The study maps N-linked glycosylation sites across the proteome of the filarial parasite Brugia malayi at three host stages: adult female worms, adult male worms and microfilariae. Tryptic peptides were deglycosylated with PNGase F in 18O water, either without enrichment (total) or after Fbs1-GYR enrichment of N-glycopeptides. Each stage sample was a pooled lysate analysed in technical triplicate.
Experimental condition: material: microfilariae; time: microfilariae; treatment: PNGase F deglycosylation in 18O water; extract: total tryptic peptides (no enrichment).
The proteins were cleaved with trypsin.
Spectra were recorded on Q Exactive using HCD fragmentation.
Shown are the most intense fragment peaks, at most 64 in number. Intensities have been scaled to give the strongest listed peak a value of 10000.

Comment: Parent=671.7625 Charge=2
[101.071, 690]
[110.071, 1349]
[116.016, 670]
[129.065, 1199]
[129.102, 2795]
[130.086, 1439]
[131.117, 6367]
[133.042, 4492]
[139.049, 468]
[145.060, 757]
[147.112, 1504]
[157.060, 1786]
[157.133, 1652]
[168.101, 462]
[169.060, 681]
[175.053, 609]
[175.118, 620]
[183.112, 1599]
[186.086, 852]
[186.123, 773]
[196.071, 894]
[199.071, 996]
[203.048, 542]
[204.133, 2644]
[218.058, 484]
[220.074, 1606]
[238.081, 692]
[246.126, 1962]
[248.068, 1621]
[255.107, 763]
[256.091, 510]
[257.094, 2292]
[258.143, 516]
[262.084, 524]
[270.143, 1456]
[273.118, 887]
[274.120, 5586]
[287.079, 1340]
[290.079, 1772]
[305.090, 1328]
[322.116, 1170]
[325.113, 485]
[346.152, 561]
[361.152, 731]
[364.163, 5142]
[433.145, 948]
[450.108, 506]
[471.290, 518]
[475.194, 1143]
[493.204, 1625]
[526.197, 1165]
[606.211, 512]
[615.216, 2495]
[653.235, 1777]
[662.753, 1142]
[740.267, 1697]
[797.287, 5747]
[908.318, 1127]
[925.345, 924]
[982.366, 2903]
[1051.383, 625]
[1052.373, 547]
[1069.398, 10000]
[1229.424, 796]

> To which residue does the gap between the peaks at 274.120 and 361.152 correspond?
That is a gap of 87.032, so it matches serine (S) (residue mass 87.032).

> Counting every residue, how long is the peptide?
Its length is 12 residues.

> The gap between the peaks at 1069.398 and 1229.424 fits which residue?
The interval measures 160.026 and matches cysteine (C) with carbamidomethylation, residue mass 160.031.

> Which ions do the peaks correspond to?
[(147.112, "y(1)"), (204.133, "y(2)"), (364.163, "y(3)"), (493.204, "y(4)"), (653.235, "y(5)"), (740.267, "y(6)"), (797.287, "y(7)"), (925.345, "y(8)"), (982.366, "y(9)"), (1069.398, "y(10)"), (1229.424, "y(11)"), (615.216, "y(11)^2"), (274.120, "b(2)"), (361.152, "b(3)"), (129.102, "y(1)-18"), (130.086, "y(1)-17"), (186.123, "y(2)-18"), (346.152, "y(3)-18"), (475.194, "y(4)-18"), (908.318, "y(8)-17"), (1051.383, "y(10)-18"), (1052.373, "y(10)-17"), (526.197, "y(10)-18^2"), (606.211, "y(11)-18^2"), (246.126, "a(2)"), (662.753, "precursor-18^2"), (145.060, "int SG"), (186.086, "int GQ"), (218.058, "int C[Carbamidomethyl]G"), (220.074, "int C[Carbamidomethyl]S-28"), (248.068, "int C[Carbamidomethyl]S"), (255.107, "int SGQ-18"), (262.084, "int C[Carbamidomethyl]E-28"), (273.118, "int SGQ"), (287.079, "int C[Carbamidomethyl]SG-18"), (290.079, "int C[Carbamidomethyl]E"), (305.090, "int C[Carbamidomethyl]SG"), (433.145, "int C[Carbamidomethyl]SGQ"), (450.108, "int C[Carbamidomethyl]EC[Carbamidomethyl]"), (101.071, "Q immonium"), (133.042, "C(cam) immonium")]

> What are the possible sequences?
IC[Carbamidomethyl]SGQGSC[Carbamidomethyl]EC[Carbamidomethyl]GK
How sure: 99%

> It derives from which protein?
EGF-like domain containing protein (Bm1972, A0A4E9EYU9), residues 357 to 368.